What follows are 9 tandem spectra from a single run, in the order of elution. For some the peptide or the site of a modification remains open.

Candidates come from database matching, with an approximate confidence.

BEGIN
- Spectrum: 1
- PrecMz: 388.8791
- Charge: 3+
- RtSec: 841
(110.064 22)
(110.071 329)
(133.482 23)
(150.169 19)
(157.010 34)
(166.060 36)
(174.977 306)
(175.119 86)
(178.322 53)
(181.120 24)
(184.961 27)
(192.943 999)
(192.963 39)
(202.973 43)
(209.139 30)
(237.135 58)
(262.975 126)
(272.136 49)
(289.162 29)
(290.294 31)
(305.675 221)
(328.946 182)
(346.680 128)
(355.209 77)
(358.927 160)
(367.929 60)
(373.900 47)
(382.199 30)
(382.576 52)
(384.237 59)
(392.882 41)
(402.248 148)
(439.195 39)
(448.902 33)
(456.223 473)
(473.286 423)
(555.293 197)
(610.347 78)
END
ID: RPSDVHAINR, 95%
Calculated monoisotopic mass: 1163.6160 Da; Matched intensity: 50%; Backbone bonds with an ion: 6 of 9; Residues the ladder does not order: R1-D4
Annotation: b4 = 456.223; y4 = 473.286; H immonium = 110.071; y5++ = 305.675; b5 = 555.293; y3 = 402.248; b6++ = 346.680; y1 = 175.119; y5 = 610.347; y6++ = 355.209; y3-H2O = 384.237; b2-NH3 = 237.135; y2-NH3 = 272.136; b4-NH3 = 439.195; b7++ = 382.199; y2 = 289.162

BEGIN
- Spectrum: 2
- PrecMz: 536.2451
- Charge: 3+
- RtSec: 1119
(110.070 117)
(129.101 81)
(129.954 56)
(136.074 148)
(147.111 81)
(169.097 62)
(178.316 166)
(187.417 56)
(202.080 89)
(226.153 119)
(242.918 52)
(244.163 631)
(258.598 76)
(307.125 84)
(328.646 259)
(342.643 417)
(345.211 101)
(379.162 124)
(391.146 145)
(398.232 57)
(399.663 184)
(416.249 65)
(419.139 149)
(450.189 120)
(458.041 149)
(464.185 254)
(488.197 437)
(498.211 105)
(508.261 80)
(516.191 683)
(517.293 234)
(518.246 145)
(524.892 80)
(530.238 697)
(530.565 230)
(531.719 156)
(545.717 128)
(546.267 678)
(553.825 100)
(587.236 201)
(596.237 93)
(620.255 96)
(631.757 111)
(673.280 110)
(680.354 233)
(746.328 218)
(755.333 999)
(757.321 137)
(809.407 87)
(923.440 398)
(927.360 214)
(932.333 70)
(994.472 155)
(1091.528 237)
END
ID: unassigned

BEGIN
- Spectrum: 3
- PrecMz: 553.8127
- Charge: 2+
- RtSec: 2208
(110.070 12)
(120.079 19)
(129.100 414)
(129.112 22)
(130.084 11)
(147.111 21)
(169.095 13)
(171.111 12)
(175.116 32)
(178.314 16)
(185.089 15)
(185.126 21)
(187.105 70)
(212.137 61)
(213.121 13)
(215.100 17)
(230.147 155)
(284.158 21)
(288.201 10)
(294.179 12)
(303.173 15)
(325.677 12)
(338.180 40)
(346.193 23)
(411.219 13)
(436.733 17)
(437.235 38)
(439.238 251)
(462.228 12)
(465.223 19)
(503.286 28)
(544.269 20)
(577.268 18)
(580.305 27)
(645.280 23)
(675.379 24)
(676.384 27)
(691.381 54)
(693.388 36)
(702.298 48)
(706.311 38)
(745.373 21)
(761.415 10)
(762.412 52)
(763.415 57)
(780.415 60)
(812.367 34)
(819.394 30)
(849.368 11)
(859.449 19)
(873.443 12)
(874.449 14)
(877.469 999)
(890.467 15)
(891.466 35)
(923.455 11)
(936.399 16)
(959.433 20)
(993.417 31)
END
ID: TKPSLLEYR, 98%
Calculated monoisotopic mass: 1105.6132 Da; Matched intensity: 57%; Backbone bonds with an ion: 7 of 8; Residues the ladder does not order: L6-E7
Annotation: y7 = 877.469; y7++ = 439.238; b2 = 230.147; b2-H2O = 212.137; y6 = 780.415; y6-H2O = 762.412; y2 = 338.180; y5 = 693.388; y1 = 175.116; y8++ = 503.286; y4 = 580.305; y5-H2O = 675.379; R immonium = 129.112; y7-H2O = 859.449; PS internal = 185.089; b2-NH3 = 213.121

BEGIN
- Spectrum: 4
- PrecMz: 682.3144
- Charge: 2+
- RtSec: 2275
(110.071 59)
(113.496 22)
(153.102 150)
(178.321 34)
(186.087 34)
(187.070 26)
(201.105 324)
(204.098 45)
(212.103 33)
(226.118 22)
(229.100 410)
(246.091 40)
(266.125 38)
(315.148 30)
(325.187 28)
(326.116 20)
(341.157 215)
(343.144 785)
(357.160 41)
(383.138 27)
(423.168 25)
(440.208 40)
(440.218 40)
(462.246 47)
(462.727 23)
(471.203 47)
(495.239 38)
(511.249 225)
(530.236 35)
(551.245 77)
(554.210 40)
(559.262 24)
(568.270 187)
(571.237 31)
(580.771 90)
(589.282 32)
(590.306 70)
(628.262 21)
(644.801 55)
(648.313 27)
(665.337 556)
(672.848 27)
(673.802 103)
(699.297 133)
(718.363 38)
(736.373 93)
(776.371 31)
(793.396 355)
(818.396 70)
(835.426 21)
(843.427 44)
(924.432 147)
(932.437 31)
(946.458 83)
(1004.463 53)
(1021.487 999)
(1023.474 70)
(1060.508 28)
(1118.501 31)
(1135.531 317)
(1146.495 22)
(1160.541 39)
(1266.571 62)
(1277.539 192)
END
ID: none found

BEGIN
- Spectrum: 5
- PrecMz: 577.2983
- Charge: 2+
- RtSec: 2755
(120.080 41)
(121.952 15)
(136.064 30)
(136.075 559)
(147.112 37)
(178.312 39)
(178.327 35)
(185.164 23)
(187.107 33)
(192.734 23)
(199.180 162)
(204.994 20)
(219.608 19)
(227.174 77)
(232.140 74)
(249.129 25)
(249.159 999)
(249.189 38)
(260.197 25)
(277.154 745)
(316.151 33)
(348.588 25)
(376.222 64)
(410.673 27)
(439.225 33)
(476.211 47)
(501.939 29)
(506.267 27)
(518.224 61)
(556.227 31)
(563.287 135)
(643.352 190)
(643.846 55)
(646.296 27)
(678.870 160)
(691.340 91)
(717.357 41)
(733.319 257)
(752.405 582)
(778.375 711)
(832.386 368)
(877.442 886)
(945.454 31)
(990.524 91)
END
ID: not identified

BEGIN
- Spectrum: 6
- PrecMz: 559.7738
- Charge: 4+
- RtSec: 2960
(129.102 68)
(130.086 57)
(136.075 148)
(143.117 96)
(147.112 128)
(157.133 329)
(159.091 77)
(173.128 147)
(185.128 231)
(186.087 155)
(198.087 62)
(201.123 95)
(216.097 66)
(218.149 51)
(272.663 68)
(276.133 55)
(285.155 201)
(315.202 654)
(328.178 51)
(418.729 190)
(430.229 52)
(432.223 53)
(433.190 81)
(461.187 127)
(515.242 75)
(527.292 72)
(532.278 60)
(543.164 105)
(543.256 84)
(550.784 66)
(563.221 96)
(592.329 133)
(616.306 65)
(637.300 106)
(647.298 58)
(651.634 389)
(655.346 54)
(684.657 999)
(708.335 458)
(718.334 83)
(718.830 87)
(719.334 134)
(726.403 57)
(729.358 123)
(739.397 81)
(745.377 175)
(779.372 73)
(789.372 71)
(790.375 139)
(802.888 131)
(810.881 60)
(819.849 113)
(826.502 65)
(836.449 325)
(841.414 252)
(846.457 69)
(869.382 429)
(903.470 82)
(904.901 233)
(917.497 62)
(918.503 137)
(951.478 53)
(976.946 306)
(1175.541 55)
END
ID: none found

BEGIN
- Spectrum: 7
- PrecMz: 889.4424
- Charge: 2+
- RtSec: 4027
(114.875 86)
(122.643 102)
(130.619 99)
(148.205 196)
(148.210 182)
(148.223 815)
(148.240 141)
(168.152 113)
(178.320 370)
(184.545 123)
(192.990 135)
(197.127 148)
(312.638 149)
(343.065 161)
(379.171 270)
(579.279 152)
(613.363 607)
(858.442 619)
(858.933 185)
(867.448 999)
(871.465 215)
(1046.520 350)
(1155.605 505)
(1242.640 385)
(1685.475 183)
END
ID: unknown

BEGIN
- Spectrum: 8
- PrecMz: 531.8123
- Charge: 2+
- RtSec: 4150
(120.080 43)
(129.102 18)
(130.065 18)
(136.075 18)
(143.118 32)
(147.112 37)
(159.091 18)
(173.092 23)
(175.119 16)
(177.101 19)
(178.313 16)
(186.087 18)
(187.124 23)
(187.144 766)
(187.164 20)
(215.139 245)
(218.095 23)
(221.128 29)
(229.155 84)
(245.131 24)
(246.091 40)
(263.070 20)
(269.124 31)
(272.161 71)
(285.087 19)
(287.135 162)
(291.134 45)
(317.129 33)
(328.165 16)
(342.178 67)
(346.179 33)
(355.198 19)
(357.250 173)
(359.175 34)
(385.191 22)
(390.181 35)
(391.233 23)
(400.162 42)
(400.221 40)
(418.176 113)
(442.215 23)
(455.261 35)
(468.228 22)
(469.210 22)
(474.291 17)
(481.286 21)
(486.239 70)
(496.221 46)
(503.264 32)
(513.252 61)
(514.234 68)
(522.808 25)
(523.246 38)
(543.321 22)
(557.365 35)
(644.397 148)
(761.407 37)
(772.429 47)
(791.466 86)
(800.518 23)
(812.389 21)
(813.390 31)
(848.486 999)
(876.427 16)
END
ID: TLGFSSLPLK, 98%
Calculated monoisotopic mass: 1061.6121 Da; Matched intensity: 60%; Backbone bonds with an ion: 7 of 9; Residues the ladder does not order: S6-L7, P8-L9
Annotation: y8 = 848.486; a2 = 187.144; b2 = 215.139; y3 = 357.250; y6 = 644.397; y7 = 791.466; b3 = 272.161; F immonium = 120.080; y1 = 147.112; y5 = 557.365; parent-H2O++ = 522.808; y9++ = 481.286; y1-H2O = 129.102

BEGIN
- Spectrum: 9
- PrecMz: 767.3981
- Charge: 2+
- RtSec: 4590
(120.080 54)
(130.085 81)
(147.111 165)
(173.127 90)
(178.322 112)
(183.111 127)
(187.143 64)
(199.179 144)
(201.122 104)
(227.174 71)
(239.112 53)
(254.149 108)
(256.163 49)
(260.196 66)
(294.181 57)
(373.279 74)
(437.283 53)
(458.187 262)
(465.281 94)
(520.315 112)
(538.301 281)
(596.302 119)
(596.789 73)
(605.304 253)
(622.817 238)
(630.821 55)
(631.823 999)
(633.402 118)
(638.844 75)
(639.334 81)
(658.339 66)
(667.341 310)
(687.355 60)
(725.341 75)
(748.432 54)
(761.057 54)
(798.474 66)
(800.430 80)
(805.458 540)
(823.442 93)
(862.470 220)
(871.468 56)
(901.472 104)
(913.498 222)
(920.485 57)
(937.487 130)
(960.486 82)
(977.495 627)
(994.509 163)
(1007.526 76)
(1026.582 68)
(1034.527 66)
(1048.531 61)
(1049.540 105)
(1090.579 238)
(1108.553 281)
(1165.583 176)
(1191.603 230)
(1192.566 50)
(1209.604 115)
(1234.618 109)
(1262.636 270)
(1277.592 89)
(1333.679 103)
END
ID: ISAPGTSDPGLPFFK, 99%
Calculated monoisotopic mass: 1532.7875 Da; Matched intensity: 49%; Backbone bonds with an ion: 10 of 14; Residues the ladder does not order: I1-S2, P9-L11, P12-F13
Annotation: y12++ = 631.823; y7 = 805.458; y13++ = 667.341; y4 = 538.301; y10 = 1108.553; y12 = 1262.636; PGTSD internal = 458.187; y12-H2O++ = 622.817; y11 = 1165.583; y1 = 147.111; b2-H2O = 183.111; b7-H2O = 596.302; b3-H2O = 254.149; b2 = 201.122; y13 = 1333.679; a2 = 173.127; y1-NH3 = 130.085; y9 = 1007.526; y13-H2O++ = 658.339; y8 = 920.485; y2 = 294.181; F immonium = 120.080

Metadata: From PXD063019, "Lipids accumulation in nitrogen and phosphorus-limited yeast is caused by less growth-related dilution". Species listed for the study: Yarrowia lipolytica and Rhodotorula toruloides. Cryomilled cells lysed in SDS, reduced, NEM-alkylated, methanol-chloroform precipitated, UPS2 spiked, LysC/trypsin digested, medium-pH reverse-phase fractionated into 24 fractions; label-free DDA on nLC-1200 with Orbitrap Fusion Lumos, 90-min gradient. Experimental condition: strain: IFO0880; material: cells; method: label-free data-dependent acquisition, Orbitrap Fusion Lumos. Protein digestion was performed with trypsin. Spectra were acquired by HCD fragmentation.